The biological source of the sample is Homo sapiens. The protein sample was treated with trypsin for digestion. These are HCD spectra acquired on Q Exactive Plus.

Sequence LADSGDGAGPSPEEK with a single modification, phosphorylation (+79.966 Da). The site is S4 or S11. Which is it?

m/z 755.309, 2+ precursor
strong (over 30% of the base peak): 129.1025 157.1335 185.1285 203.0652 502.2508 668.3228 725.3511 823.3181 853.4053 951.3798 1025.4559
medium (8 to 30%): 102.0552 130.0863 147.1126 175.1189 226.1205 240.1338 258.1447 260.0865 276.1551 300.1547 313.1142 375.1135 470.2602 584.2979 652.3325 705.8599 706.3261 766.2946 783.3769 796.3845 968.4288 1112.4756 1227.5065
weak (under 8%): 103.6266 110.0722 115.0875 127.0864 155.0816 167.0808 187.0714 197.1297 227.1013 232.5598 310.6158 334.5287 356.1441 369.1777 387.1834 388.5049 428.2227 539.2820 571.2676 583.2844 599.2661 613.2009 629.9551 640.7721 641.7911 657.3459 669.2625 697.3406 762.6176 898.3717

S11 is the modified position, so the peptide reads LADSGDGAGPS[+79.9663]PEEK. Judged by y(6) at 766.2946, y(7) at 823.3181 and y(9) at 951.3798, the fit is to S11 and not to S4.

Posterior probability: 99%
Peaks accounted for: {"a(2)": 157.1335, "y(4)": 502.2508, "b(2)": 185.1285, "y(1)-H2O": 129.1025, "y(9)-H3PO4": 853.4053, "y(7)-H3PO4": 725.3511, "y(7)": 823.3181, "y(6)-H3PO4": 668.3228, "y(9)": 951.3798, "int DS": 203.0652, "y(11)-H3PO4": 1025.4559, "b(3)": 300.1547, "y(2)-H2O": 258.1447, "y(2)": 276.1551, "y(13)-H3PO4": 1227.5065, "int DSGD": 375.1135, "y(1)": 147.1126, "y(12)-H3PO4": 1112.4756, "y(8)-H3PO4": 796.3845, "y(6)": 766.2946, "y(10)-H3PO4": 968.4288, "int DSG": 260.0865, "imm. E": 102.0552, "y(1)-NH3": 130.0863, "parent-H3PO4++": 706.3261, "int PEE": 356.1441, "y(5)-H3PO4": 571.2676, "int AD": 187.0714, "int GP": 155.0816, "b(4)": 387.1834, "int GP-CO": 127.0864, "int PE": 227.1013, "b(4)-H2O": 369.1777}